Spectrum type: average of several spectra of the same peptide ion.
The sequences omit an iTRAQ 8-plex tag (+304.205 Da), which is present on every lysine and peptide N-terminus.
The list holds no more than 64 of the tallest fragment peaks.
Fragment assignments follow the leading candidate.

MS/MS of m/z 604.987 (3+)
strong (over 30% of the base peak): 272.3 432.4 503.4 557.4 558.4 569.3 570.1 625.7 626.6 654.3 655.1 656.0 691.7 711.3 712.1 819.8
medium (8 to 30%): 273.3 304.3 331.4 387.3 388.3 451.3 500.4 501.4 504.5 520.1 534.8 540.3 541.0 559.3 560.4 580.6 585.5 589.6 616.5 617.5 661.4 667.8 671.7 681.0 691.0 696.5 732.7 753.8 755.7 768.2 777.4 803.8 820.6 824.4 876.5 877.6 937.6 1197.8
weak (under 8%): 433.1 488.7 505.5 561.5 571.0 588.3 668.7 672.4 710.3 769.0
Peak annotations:
* 304.3 = y(2)
* 432.4 = y(3)
* 503.4 = y(4)
* 616.5 = y(5)
* 876.5 = y(7)
* 696.5 = b(3)
* 824.4 = b(5)
* 937.6 = b(6)
* 534.8 = b(7)++
* 1197.8 = b(8)
* 656.0 = b(9)++
* 691.7 = b(10)++
* 755.7 = b(11)++
* 819.8 = b(12)++
* 504.5 = y(4) M+1
Call: DYIGALMELAQER (90%)
Formula: C72[13C]7H129N20[15N]O25S; Theoretical neutral mass: 1811.9394 Da; Intensity explained: 25%; Source protein: Translation factor GUF1 homolog, chloroplastic (At5g08650, Q9FNM5); Taxon: Arabidopsis thaliana

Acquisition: The sample analysed here came from Arabidopsis thaliana. Method used for fragmentation: CID. Fragment masses are of low resolution, good to about 0.5 m/z.